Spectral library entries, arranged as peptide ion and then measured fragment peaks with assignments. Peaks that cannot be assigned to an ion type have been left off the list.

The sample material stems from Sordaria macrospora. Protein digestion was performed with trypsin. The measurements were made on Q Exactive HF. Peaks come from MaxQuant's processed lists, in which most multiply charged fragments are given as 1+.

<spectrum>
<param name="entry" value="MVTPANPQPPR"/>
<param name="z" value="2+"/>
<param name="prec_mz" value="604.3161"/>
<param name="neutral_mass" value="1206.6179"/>
<mass>104.053 141.103 169.097 171.113 175.119 199.109 201.124 203.122 231.117 252.134 270.146 283.141 332.165 352.199 369.225 384.188 480.262 594.338 708.381 779.417 859.442 876.471 960.497 977.519</mass>
<I>60 50 100 34 68 33 55 441 339 35 36 159 116 42 179 57 32 550 225 150 23 1000 40 367</I>
<assignment>"Imm-M" "int(PA-CO)" "int(PA)" "int(TP-CO)" "y1" "int(TP)" "int(VT)" "a2" "b2" "int(TPA-H2O)" "int(TPA)" "int(PAN)" "b3" "y3-NH3" "y3" "int(TPAN)" "y4-NH3" "y5" "y6" "y7" "y8-NH3" "y8" "y9-NH3" "y9"</assignment>
</spectrum>
Conf.: 0.99

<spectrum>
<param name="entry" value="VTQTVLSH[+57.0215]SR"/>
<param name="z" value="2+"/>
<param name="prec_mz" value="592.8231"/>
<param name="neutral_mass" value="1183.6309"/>
<mass>84.045 101.072 173.129 175.120 183.113 201.124 212.103 230.114 262.152 311.172 329.182 412.220 430.230 456.233 483.760 511.289 583.821 656.349 755.417 856.465 967.501 984.524 1067.562 1184.644</mass>
<I>86 309 383 106 196 227 171 287 197 228 75 251 140 180 301 85 86 1000 559 990 768 648 203 588</I>
<assignment>"Imm-Q-NH3" "Imm-Q" "a2" "y1" "b2-H2O" "b2" "int(TQ-H2O)" "int(TQ)" "y2" "b3-H2O" "b3" "b4-H2O" "b4" "y3" "y8-H2O++" "b5-H2O" "p-H2O++" "y5" "y6" "y7" "y8-NH3" "y8" "y9-H2O" "p"</assignment>
</spectrum>
Conf.: 0.90